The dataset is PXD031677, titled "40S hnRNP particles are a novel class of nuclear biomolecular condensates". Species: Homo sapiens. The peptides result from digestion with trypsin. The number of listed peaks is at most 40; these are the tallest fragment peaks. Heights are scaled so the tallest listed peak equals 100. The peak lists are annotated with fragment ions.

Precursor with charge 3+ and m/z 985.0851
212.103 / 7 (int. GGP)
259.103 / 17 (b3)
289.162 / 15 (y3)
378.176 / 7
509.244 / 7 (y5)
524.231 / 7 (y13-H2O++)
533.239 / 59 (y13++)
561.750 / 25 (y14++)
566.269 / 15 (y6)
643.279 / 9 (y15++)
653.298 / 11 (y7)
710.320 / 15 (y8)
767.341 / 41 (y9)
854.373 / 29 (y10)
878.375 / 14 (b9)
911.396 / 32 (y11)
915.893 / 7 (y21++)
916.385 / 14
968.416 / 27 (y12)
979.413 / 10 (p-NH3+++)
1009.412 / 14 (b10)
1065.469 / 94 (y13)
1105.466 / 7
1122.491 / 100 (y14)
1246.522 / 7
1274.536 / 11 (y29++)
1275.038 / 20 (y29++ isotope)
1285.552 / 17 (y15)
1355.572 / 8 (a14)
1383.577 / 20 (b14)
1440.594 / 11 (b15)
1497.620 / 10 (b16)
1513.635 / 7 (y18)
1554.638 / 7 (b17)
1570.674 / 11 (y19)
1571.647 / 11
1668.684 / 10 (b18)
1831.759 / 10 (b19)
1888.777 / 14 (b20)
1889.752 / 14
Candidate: SGNFGGSRN[Deamidated]MGGPYGGGNYGPGGSGGSGGYGGR - medium, 75%; or SGNFGGSR[Deamidated]NMGGPYGGGNYGPGGSGGSGGYGGR - very low, 15%
The doubt is over which residue is modified.
Protein match: Heterogeneous nuclear ribonucleoproteins A2/B1 (HNRNPA2B1, P22626) | Location: 318-350 | Observed mass: 2952.233 Da